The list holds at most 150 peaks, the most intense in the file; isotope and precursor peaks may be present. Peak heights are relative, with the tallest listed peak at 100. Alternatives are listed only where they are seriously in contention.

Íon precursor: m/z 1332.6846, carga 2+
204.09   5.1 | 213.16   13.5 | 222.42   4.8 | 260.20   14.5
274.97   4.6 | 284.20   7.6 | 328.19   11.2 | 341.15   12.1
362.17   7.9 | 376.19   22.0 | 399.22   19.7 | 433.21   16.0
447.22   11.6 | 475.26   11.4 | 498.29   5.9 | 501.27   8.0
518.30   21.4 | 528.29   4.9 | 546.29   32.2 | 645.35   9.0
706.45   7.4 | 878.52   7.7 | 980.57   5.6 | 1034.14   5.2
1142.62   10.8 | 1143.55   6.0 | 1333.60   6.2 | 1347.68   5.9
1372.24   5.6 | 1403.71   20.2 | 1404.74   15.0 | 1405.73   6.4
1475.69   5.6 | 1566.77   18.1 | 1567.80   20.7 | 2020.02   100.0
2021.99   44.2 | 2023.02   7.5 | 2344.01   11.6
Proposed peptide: FDLVAVPENLYGGFYTGDAYLVLK
Confidence: probable, 90%
PTMs: none
Molecular formula: C128H186N26O36
Monoisotopic mass: 2663.3523 Da
Precursor error: +0.9 ppm
Explained intensity: 61%
Bond coverage: 9 of 23
Protein match: Gelsolin (gsna, A0A8M9P366)
Species: Danio rerio
Annotated peaks: y2 +LK at 260.20, y6 at 706.45, y10 at 1142.62, y13 +GGF at 1403.71, y14 +Y at 1566.77, y18 at 2020.02, b3 +FDL at 376.19, b4 +V at 475.26, b5 +A at 546.29, b6 +V at 645.35, b5-H2O at 528.29, a5 at 518.30, LV internal at 213.16, LVA internal at 284.20, DLV internal at 328.19, PEN internal at 341.15, DLVA internal at 399.22

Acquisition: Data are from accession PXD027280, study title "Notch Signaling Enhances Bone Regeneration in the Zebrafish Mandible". Material from Danio rerio was analysed. Recorded for this sample: material: regenerating mandible tissue. Enzymatic digestion was performed using trypsin. Acquisition instrument: Q Exactive HF. The software merged each recognised isotope cluster into one peak at charge 1.